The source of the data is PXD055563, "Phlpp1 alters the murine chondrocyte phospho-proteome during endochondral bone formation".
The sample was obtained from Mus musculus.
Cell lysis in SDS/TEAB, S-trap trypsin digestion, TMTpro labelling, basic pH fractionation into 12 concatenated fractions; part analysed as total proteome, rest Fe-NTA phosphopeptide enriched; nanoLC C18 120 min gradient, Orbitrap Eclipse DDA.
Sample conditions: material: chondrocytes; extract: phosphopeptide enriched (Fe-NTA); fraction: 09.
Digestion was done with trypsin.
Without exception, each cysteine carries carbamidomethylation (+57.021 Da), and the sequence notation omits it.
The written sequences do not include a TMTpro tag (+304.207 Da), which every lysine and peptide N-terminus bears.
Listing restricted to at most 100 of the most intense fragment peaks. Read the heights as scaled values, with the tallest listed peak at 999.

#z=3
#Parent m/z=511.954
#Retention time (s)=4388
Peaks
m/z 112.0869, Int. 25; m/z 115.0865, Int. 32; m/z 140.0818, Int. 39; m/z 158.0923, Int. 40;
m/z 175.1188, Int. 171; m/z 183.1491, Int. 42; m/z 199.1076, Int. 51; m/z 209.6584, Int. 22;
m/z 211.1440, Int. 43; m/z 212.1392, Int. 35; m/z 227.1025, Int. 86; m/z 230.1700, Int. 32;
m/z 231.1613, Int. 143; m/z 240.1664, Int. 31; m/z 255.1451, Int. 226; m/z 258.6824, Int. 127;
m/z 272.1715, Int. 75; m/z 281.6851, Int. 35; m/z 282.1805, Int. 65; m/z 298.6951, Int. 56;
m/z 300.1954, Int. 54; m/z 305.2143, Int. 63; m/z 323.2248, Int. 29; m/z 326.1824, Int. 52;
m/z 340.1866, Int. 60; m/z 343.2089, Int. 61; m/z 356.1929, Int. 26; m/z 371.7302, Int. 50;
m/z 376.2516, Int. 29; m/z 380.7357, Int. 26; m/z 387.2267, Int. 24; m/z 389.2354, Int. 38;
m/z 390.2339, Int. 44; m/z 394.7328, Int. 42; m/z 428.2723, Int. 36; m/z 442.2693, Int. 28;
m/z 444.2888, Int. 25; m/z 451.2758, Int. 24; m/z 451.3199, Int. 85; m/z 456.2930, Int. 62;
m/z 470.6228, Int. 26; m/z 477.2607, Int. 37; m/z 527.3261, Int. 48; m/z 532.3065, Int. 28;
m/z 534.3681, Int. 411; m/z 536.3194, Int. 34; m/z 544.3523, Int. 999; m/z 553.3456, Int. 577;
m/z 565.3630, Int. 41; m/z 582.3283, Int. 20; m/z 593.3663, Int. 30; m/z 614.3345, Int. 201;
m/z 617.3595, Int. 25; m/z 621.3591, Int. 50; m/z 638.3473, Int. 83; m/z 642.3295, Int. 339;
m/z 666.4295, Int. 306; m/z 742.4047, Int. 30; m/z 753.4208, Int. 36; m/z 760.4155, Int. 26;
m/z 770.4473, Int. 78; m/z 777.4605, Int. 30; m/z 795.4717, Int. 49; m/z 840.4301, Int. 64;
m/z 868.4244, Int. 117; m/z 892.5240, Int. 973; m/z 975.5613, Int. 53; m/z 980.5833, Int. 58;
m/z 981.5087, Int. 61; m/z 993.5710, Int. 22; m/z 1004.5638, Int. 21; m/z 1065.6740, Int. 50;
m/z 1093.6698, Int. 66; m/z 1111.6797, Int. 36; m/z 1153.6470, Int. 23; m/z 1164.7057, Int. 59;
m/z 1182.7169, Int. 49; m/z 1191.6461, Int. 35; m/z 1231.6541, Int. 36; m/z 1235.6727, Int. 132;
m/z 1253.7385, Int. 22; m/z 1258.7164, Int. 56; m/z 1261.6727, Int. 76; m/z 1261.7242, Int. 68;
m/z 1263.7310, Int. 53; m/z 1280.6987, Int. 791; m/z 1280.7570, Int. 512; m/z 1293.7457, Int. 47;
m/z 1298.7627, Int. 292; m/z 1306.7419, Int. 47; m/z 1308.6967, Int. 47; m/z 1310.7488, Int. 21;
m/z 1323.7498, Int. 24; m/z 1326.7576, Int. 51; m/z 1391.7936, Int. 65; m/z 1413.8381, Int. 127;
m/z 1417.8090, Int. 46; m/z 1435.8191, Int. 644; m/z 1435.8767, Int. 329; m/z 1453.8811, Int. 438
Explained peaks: 175.1188 [y1 +R], 272.1715 [y2 +P], 343.2089 [y3 +A], 456.2930 [y4 +L], 553.3456 [y5 +P], 666.4295 [y6 +L], 795.4717 [y7 +E], 892.5240 [y8 +P], 231.1613 [b1(2+) +R], 642.3295 [b2 +T(+79.97)], 868.4244 [b4 +PE], 981.5087 [b5 +L], 1191.6461 [b7 +PL], 158.0923 [y1-17], 255.1451 [y2-17], 326.1824 [y3-17], 536.3194 [y5-17], 777.4605 [y7-18], 389.2354 [y7-18(2+)], 975.5613 [y9-98], 544.3523 [b2-98], 770.4473 [b4-98], 442.2693 [b5-98(2+)], 980.5833 [b6-98], 1093.6698 [b7-98], 1164.7057 [b8-98], 614.3345 [a2], 840.4301 [a4], 183.1491 [internal-LP-28], 199.1076 [internal-PE-28], 211.1440 [internal-LP], 227.1025 [internal-PE], 282.1805 [internal-PLA], 340.1866 [internal-PEL], 621.3591 [internal-PELPLA], 112.0869 [imm. R-17], 305.2143 [whole tag]
Possible sequences:
1) RT(+79.97)PELPLAPR, high
Modifications: phosphorylation on T2; Molecular formula: C59[13C]7H114N17[15N]2O20P; Explained intensity: 48%; Cleavages seen: 9 of 9; Source protein: Nuclear receptor corepressor 2 (Ncor2, Q9WU42); Observed mass: 1532.840 Da; Order taken from the database: none